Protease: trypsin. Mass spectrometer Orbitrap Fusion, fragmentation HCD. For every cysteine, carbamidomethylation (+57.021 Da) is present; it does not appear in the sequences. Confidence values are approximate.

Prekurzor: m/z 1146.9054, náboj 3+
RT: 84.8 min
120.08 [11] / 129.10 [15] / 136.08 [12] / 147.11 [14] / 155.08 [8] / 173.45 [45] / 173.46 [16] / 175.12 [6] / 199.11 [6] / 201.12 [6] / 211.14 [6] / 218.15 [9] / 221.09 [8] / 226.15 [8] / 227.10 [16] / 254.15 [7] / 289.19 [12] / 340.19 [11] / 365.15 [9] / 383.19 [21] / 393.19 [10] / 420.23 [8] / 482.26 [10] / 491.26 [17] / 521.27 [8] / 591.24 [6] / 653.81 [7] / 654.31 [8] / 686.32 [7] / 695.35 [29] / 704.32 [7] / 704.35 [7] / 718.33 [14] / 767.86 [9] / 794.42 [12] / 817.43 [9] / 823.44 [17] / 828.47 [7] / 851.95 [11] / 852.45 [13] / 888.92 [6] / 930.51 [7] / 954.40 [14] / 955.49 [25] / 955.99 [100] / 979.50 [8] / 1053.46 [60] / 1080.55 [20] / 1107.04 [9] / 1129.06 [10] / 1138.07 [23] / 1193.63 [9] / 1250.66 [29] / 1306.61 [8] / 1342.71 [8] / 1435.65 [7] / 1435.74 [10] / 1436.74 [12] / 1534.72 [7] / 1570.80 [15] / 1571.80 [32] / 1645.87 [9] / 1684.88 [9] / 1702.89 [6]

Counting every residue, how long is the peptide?
Peptide length = 35 residues.

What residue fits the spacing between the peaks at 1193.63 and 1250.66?
Gap 57.03: glycine (G), residue mass 57.02.

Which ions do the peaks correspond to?
1053.46 → b10
1250.66 → y13
695.35 → y7
383.19 → internal PGVE
1080.55 → y11
823.44 → y17^2
491.26 → y5
227.10 → internal PE
129.10 → y1-H2O
718.33 → b14^2
954.40 → b9
147.11 → y1
852.45 → y18^2 M+1
289.19 → y3
1436.74 → y15 M+1
136.08 → imm. Y
794.42 → y8
851.95 → y18^2
120.08 → imm. F
1435.74 → y15
482.26 → internal PGVEV
393.19 → b4
1193.63 → y12
1684.88 → y18-H2O
767.86 → b15^2
218.15 → y2
1645.87 → y17
1306.61 → b13
420.23 → y4
155.08 → internal PG
979.50 → y10
221.09 → internal YG
654.31 → b13^2 M+1
1534.72 → b15
254.15 → internal VPG
653.81 → b13^2
1435.65 → b14
201.12 → y2-NH3
1702.89 → y18
211.14 → internal PL
199.11 → b2

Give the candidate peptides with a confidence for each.
1. TPGHPEYGDVPGVEVTTGPLGQGITNAVGFAMAAK (prob. 99%)

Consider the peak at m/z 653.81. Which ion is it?
m/z 653.81 represents b13^2, namely the first 13 residues (TPGHPEYGDVPGV), charge 2+.

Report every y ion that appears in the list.
y1, y2, y3, y4, y5, y7, y8, y10, y11, y12, y13, y15, y17 and y18.

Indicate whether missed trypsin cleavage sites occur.
None.